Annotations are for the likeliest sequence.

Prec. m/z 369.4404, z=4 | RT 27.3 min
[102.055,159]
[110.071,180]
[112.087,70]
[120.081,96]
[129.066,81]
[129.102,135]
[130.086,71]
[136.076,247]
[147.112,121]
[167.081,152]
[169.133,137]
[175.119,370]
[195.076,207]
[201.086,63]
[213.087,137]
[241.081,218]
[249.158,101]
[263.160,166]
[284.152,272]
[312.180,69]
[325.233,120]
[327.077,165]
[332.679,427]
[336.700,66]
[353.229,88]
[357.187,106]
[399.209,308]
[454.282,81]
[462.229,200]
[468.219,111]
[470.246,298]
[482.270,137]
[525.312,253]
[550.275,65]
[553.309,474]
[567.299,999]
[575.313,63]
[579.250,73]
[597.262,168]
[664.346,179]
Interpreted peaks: 567.299 -> y_5; 332.679 -> y_6++; 175.119 -> y_1; 399.209 -> y_3; 470.246 -> y_4; 284.152 -> y_5++; 241.081 -> b_2-H2O; 110.071 -> immonium H; 664.346 -> y_6; 597.262 -> b_5-H2O; 102.055 -> a_1; 482.270 -> int(ERPV); 357.187 -> int(AER); 353.229 -> int(RPV); 112.087 -> immonium R-NH3; 312.180 -> y_2; 550.275 -> y_5-NH3; 201.086 -> int(EA)
First choice: EEAERPVPPASHR (very high)
Elemental formula: C62H99N21O21; Calculated mass: 1473.7324 Da; Precursor mass error: +0.0 ppm; Explained intensity: 56%; Backbone bonds with an ion: 6 of 12; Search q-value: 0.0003; Protein: Epsin-3 (Epn3, Q91W69); Order not fixed by the main ion series: E1-V7

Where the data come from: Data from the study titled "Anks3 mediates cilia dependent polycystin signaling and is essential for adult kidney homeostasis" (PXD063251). Source species: Mus musculus. The sample: strain: Pkd1 flox/flox; Pax8rtTA; TetOCre; material: primary kidney cell culture; extract: anti-Anks3 immunoprecipitate, 75 kDa gel band. The proteins were cleaved with trypsin. Mass spectrometer used: Q Exactive Plus.